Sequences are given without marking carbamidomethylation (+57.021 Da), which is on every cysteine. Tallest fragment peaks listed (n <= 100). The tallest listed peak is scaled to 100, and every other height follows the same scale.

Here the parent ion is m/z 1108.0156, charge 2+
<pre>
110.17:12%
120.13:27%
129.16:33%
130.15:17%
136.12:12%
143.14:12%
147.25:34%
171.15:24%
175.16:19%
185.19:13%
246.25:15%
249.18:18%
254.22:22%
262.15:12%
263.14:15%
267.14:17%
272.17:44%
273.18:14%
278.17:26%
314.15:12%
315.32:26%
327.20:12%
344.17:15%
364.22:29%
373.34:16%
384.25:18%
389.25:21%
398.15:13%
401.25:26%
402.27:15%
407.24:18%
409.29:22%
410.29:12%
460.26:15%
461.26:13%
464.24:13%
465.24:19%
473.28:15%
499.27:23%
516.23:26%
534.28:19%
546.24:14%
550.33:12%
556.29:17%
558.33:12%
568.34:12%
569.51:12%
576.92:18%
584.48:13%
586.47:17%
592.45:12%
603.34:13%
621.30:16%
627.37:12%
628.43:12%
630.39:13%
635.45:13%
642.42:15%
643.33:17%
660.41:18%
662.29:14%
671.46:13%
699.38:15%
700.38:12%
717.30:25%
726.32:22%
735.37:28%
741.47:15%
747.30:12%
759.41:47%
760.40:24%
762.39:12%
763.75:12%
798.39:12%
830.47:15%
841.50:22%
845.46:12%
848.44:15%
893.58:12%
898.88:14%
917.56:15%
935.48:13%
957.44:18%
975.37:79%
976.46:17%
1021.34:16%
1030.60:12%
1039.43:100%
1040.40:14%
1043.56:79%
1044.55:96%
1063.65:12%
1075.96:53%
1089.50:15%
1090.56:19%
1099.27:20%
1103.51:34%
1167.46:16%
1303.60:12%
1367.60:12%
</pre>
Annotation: 147.25 -> y1 +K, 278.17 -> y2 +M, 407.24 -> y3 +E, 726.32 -> y6 +GM[+15.9949]D, 1039.43 -> y9 +PSE, 1167.46 -> y10 +K, 584.48 -> y10++, 1367.60 -> y12 +SI, 841.50 -> y16++, 171.15 -> b2 +GL, 272.17 -> b3 +T, 534.28 -> b5 +FD, 621.30 -> b6 +S, 735.37 -> b8 +GG, 848.44 -> b9 +I, 935.48 -> b10 +S, 129.16 -> y1-H2O, 389.25 -> y3-H2O, 254.22 -> b3-H2O, 401.25 -> b4-H2O, 516.23 -> b5-H2O, 603.34 -> b6-H2O, 660.41 -> b7-H2O, 717.30 -> b8-H2O, 830.47 -> b9-H2O, 917.56 -> b10-H2O, 1030.60 -> b11-H2O, 143.14 -> a2, 1099.27 -> precursor-H2O++, 120.13 -> imm(F), 1040.40 -> y9 isotope
Match: GLTFDSGGISIKPSEGM[+15.9949]DEMK [very strong]
Mods: oxidation on M17
Mass error: -0.8 ppm
Intensity explained: 35%
Neutral mass: 2214.017 Da

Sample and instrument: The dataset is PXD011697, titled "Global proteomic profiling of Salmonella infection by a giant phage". Source species: Salmonella phage SPN3US. Recorded for this sample: material: cells; medium: M9CA medium with glucose. Digestion of the proteins employed trypsin. Tandem mass spectra were obtained on Orbitrap Fusion Lumos. Fragment tolerance: 0.5 m/z.